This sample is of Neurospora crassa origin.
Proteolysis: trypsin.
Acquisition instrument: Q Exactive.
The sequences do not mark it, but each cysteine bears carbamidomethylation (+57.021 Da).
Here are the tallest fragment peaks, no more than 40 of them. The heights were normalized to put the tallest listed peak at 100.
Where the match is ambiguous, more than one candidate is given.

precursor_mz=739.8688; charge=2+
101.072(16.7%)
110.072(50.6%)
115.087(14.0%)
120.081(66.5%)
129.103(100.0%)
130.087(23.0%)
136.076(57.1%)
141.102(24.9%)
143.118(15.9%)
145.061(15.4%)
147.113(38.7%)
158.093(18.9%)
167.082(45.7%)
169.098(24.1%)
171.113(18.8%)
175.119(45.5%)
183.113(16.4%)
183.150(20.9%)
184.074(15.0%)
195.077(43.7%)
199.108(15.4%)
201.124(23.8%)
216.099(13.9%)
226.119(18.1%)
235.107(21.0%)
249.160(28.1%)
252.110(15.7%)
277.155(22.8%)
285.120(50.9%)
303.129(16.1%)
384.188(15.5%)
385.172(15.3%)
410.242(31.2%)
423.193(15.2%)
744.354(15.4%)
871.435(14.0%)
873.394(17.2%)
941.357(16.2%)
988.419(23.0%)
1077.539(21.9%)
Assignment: SGGTVGPMLSSAMGVK
Probability: 90%
Modifications: none
Molecular formula: C61H107N17O21S2
Monoisotopic mass: 1477.7269 Da
Cleavages seen: 4 of 15
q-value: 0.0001
Organism: Neurospora crassa
Order not shown by the fragments: S1-G2, G3-T4, G6-V15
Fragment matches:
| m/z | ion |
|---|---|
| 129.103 | y1-H2O |
| 130.087 | y1-NH3 |
| 145.061 | b2 |
| 147.113 | y1 |
| 184.074 | b3-H2O |
| 285.120 | b4-H2O |
| 303.129 | b4 |
| 384.188 | b5-H2O |
| 1077.539 | y11 |